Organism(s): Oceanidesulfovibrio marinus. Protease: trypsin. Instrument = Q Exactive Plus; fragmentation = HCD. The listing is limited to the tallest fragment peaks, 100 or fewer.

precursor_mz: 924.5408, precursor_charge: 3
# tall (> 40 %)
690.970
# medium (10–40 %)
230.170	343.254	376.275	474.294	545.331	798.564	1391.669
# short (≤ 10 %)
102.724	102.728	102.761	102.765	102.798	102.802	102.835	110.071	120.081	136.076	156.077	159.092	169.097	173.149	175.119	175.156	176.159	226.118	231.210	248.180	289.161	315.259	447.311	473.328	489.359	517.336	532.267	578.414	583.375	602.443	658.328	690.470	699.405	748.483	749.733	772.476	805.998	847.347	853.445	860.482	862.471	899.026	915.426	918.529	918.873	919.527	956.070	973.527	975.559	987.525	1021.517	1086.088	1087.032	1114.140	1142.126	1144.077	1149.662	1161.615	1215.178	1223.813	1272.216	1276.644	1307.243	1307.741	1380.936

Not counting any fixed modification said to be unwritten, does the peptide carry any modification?
Yes, report a TMT 6/10/11-plex tag on the N-terminus, a TMT 6/10/11-plex tag on K14 and a TMT 6/10/11-plex tag on K19.

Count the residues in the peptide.
19 amino acid residues.

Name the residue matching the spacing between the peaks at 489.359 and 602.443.
Taking the difference yields 113.084, in agreement with leucine or isoleucine (L/I), residue mass 113.084.

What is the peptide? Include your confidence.
(tmt)-IMAPGYLADDDPQK(tmt)PVILK(tmt), probability 99%

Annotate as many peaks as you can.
[(136.076, "Y immonium"), (169.097, "internal AP"), (226.118, "internal PQ"), (230.170, "intact tag"), (315.259, "a1"), (343.254, "b1"), (376.275, "y1"), (474.294, "b2"), (489.359, "y2"), (517.336, "a3"), (545.331, "b3"), (578.414, "y6(2+)"), (583.375, "internal PQK(tmt)"), (602.443, "y3"), (690.970, "y8(2+)"), (699.405, "b5"), (748.483, "y9(2+)"), (798.564, "y5"), (805.998, "y10(2+)"), (862.471, "b6"), (899.026, "y12(2+)"), (918.529, "prec-H2O(3+)"), (975.559, "b7"), (987.525, "b14(2+)"), (1114.140, "y16(2+)"), (1142.126, "b17(2+)"), (1149.662, "y17(2+)"), (1161.615, "b9"), (1215.178, "y18(2+)"), (1276.644, "b10"), (1380.936, "y8"), (1391.669, "b11")]

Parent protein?
ABC transporter substrate-binding protein (E8L03_15205, A0ABX6NKN9), residues 280 to 298 (not unique: other genes encoding it, 1).

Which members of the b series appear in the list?
b1, b2, b3, b5, b6, b7, b9, b10, b11, b14 and b17.

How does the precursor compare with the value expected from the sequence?
From the calculated m/z, 924.5377, an error of +3.4 ppm follows.

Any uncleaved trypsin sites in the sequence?
No, none.